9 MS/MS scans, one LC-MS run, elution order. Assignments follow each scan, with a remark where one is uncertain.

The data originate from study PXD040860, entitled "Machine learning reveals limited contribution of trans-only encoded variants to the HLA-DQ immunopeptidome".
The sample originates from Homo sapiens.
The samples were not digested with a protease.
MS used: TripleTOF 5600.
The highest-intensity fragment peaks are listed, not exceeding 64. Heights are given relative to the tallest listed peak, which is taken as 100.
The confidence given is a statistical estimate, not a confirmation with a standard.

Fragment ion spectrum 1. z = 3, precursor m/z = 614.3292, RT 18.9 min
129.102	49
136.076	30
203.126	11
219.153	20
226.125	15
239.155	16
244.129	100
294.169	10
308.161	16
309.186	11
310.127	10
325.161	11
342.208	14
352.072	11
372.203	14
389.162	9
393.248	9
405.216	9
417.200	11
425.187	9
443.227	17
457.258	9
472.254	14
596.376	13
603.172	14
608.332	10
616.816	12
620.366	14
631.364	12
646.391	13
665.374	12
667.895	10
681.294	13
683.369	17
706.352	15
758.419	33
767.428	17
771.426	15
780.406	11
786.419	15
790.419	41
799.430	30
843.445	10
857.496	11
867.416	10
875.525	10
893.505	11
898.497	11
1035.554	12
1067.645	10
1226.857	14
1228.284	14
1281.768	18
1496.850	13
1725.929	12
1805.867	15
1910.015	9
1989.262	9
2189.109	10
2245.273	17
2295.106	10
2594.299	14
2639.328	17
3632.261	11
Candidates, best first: unassigned
Precursor neutral mass: 1839.966 Da

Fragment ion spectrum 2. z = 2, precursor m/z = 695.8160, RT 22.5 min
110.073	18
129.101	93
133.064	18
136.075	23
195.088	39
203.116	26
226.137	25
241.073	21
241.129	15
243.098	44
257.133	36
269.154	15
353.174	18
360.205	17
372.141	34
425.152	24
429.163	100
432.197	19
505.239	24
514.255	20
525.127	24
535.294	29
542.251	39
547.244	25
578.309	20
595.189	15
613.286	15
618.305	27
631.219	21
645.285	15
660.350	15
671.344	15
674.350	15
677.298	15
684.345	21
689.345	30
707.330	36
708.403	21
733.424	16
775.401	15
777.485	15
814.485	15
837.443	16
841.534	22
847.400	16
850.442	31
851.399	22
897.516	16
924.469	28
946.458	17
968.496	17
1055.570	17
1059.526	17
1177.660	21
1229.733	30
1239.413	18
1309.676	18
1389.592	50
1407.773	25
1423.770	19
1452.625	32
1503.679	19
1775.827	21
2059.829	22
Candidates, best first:
1) [Acetyl]-AEEGIAAGGVM[Oxidation]DVN: 99%
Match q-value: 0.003
Protein match: Small ribosomal subunit protein eS12 (RPS12, P25398)
Residues: 2-15
Precursor neutral mass: 1389.617 Da
Matched peaks: y1 (133.064), y7 (707.330), b2 (243.098), b3 (372.141), b4 (429.163), b5 (542.251), b6 (613.286), b7 (684.345), a5 (514.255)

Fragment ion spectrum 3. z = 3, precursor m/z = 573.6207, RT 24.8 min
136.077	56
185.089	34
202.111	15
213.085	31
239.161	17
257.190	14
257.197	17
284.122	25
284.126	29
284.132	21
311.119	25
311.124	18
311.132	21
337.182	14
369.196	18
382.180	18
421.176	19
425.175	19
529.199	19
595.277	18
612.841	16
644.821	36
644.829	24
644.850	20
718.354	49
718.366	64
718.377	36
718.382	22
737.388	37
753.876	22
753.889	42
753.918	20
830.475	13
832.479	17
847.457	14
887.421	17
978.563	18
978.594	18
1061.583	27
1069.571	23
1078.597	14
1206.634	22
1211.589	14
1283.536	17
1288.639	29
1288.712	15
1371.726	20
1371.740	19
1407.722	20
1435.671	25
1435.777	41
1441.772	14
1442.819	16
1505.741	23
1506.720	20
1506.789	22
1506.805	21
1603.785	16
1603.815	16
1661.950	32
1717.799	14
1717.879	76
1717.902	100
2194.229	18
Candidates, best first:
1) DPAFYM[Oxidation]LKGKLQYE: 99%
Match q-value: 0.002
Protein match: Interleukin-21 receptor (IL21R, Q9HBE5)
Residues: 144-157
Precursor neutral mass: 1717.840 Da
Matched peaks: y2 (311.124), y6 (737.388), y6(2+) (369.196), y8 (978.563), y10 (1288.639), y10(2+) (644.829), y11 (1435.777), y11(2+) (718.366), y12 (1506.789), y12(2+) (753.889), y13 (1603.815), b2 (213.085), b3 (284.126), y3-18 (421.176), y7-18 (847.457), y10-64(2+) (612.841), y11-64 (1371.726), a2 (185.089), internal AFY (382.180), imm(Y) (136.077)

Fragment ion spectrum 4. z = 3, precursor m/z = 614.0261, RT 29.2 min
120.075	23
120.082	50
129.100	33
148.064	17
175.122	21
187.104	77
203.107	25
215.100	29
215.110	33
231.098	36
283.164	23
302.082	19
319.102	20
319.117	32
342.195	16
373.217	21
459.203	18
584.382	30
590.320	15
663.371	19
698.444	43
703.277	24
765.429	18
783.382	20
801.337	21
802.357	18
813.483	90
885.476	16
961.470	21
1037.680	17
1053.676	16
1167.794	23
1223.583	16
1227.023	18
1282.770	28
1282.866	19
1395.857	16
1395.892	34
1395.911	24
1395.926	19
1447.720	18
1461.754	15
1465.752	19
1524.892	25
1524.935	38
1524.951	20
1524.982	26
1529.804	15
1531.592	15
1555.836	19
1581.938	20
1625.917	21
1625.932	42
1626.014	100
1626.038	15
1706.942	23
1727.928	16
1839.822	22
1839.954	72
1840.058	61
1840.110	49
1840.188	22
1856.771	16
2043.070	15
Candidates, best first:
1) DVTEIDILVKNRGVLR: 90%
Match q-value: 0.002
Protein match: Glycoprotein integral membrane protein 1 (GINM1, Q9NU53)
Residues: 148-163
Precursor neutral mass: 1839.056 Da
Matched peaks: y1 (175.122), y10 (1167.794), y10(2+) (584.382), y11 (1282.770), y12 (1395.892), y12(2+) (698.444), y13 (1524.935), y14 (1625.932), y14(2+) (813.483), b2 (215.100), y9-17 (1037.680), a2 (187.104), precursor (1840.058), internal TEID (459.203)

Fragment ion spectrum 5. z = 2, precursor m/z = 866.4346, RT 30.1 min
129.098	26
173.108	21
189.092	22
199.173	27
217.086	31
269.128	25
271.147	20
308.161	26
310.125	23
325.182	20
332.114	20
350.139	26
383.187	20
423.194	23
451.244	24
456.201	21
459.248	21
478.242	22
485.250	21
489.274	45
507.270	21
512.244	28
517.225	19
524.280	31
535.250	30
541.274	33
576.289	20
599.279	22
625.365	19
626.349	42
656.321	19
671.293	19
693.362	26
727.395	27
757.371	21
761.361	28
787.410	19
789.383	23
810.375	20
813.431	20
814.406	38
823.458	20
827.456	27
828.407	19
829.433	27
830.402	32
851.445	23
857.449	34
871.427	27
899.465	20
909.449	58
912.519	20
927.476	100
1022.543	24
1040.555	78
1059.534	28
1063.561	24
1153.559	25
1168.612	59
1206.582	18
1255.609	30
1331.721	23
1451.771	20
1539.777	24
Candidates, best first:
1) IGHSFGGATVIQTLSED: 90%
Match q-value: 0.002
Protein match: Platelet-activating factor acetylhydrolase (PLA2G7, Q13093)
Residues: 270-286
Precursor neutral mass: 1730.855 Da
Matched peaks: b3 (308.161), b6 (599.279), b7 (656.321), b9 (828.407), b10 (927.476), b11 (1040.555), b12 (1168.612), y3-18 (332.114), y7-18 (787.410), y10-17 (1059.534), b5-18 (524.280), b9-18 (810.375), b10-18 (909.449), b11-18 (1022.543), b12-17(2+) (576.289), b13-18(2+) (626.349), b15-18 (1451.771), a10 (899.465), precursor-18(2+) (857.449)

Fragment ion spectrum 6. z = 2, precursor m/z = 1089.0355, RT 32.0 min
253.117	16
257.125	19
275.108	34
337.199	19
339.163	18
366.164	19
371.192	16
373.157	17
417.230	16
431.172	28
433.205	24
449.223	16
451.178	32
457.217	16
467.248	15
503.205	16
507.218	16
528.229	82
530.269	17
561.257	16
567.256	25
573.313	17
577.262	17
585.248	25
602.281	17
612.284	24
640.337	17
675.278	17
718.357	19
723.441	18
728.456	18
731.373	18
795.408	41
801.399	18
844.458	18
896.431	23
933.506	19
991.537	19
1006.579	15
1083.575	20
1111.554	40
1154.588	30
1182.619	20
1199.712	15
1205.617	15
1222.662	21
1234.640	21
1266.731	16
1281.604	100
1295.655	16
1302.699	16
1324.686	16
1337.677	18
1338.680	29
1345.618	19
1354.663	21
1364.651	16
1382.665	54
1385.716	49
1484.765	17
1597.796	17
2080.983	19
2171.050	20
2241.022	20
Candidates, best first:
1) FDSDVEVYRAVTPLGPPDAE: 90%
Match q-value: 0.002
Protein match: HLA class II histocompatibility antigen, DQ beta 1 chain (HLA-DQB1, P01920)
Residues: 72-91
Precursor neutral mass: 2176.056 Da
Matched peaks: y4 (431.172), y5 (528.229), y6 (585.248), y8 (795.408), y9 (896.431), y12 (1222.662), y13 (1385.716), y14 (1484.765), b11 (1281.604), b12 (1382.665), y6-18 (567.256), y12-17 (1205.617), b6-18 (675.278), b12-18 (1364.651), b13-18(2+) (731.373), a12 (1354.663)

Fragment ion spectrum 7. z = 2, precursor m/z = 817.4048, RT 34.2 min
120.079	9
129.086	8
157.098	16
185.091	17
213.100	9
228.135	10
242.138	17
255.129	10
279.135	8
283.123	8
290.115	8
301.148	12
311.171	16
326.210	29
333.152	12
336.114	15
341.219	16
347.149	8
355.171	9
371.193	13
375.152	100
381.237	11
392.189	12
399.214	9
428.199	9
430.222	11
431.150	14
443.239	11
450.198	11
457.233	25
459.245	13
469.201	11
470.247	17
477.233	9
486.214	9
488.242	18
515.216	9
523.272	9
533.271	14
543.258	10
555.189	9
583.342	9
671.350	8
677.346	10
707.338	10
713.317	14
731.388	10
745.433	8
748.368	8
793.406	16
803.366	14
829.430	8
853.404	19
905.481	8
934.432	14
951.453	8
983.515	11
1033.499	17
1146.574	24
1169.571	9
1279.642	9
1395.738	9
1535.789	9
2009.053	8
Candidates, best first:
1) IVQEIDYGDILPSGD: 90%
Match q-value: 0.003
Protein match: Major histocompatibility complex class I-related protein 1 (MR1, Q95460)
Residues: 243-257
Precursor neutral mass: 1632.795 Da
Matched peaks: y4 (375.152), y5 (488.242), b3 (341.219), b4 (470.247), b5 (583.342), b9 (1033.499), b10 (1146.574), internal DYG (336.114), internal QEI (371.193), internal IDY (392.189), internal QEID (486.214)

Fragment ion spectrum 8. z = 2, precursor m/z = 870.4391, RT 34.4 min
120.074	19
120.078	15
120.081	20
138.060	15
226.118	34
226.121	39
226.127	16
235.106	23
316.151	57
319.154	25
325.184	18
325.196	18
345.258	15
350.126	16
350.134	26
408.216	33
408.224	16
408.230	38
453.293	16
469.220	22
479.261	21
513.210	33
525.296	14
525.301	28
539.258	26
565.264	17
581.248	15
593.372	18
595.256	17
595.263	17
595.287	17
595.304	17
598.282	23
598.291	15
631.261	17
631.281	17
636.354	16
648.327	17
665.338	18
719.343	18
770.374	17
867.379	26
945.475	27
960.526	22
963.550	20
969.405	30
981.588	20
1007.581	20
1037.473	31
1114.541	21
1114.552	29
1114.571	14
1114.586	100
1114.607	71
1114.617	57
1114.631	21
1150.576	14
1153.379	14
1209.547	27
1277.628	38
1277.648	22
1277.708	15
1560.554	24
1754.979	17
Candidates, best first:
1) ISDFYPGAVTVAWKAD: 90%
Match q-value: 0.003
Precursor neutral mass: 1738.864 Da
Matched peaks: y11 (1114.586), y12 (1277.648), y14(2+) (770.374), b3 (316.151), b11 (1150.576), imm(F) (120.081)

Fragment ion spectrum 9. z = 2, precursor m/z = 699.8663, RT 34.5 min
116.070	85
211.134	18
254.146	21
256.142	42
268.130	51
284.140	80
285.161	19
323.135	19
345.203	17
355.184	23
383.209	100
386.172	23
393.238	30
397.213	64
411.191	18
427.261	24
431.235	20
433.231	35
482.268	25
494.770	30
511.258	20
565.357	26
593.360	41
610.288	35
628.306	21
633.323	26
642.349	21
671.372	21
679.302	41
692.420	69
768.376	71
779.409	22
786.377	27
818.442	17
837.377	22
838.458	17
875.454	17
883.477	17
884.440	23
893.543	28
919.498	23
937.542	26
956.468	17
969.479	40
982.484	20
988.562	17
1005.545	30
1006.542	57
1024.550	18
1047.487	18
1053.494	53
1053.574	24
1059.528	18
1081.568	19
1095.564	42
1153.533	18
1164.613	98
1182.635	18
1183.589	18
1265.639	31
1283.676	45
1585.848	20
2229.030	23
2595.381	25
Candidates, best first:
1) VPIPWVSGTSASTP: 98%
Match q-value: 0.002
Protein match: Tripeptidyl-peptidase 1 (TPP1, O14773)
Residues: 466-479
Precursor neutral mass: 1397.718 Da
Matched peaks: y1 (116.070), b5 (593.360), b6 (692.420), b9 (937.542), b10 (1024.550), b11 (1095.564), b12 (1182.635), b13 (1283.676), b8-18 (818.442), b9-18 (919.498), b10-18 (1006.542), b12-18 (1164.613), b13-18 (1265.639), a5 (565.357), internal PWV (383.209), internal PWVSGT (628.306)